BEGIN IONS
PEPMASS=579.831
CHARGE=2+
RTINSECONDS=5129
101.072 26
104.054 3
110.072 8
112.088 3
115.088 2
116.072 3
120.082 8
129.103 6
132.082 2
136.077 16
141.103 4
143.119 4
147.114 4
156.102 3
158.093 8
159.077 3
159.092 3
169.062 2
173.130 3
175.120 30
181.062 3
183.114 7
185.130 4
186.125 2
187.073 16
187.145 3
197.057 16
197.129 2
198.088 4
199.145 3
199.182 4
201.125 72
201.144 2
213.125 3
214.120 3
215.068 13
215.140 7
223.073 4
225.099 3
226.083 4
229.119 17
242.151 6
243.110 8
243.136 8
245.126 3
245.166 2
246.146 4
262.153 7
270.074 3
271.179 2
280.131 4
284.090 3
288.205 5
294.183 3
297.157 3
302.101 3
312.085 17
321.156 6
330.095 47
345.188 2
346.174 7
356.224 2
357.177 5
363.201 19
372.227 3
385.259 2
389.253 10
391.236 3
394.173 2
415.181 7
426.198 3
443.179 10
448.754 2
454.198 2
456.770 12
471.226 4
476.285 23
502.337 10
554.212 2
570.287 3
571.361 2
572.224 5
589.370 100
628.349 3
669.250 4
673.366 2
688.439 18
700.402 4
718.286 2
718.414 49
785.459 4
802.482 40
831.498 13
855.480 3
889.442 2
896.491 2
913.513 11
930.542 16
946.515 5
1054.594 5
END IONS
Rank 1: DLQNVSLTLR 0.99
Molecular formula: C49H87N15O17; Share of listed intensity explained: 49%; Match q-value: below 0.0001; Measured neutral mass: 1157.647 Da
Marked peaks: 589.370 is y5; 201.125 is a2; 802.482 is y7; 175.120 is y1; 101.072 is imm(Q); 688.439 is y6; 229.119 is b2; 930.542 is y8; 456.770 is y8-H2O^2; 913.513 is y8-NH3; 502.337 is y4; 389.253 is y3; 243.110 is QN internal; 158.093 is y1-NH3; 215.140 is LT internal; 242.151 is LQ internal; 357.177 is b3; 288.205 is y2; 471.226 is b4; 785.459 is y7-NH3; 214.120 is NV internal; 187.145 is LT-CO internal; 570.287 is b5; 372.227 is y3-NH3; 112.088 is imm(R-NH3); 454.198 is b4-NH3; 186.125 is NV-CO internal; 571.361 is y5-H2O; 271.179 is y2-NH3; 197.129 is LT-H2O internal

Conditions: The sample material stems from Candida albicans. The study examines how loss of the main mitochondrial RNA-degrading complex (mtEXO) changes the mitochondrial proteome of Candida albicans. Proteins from mitochondria isolated from mutant and control strains were compared by LC-MS/MS. Conditions of this sample: material: isolated mitochondria; extract: FASP trypsin digest. The proteins underwent trypsin digestion. Spectra were recorded on LTQ Orbitrap Elite using HCD fragmentation.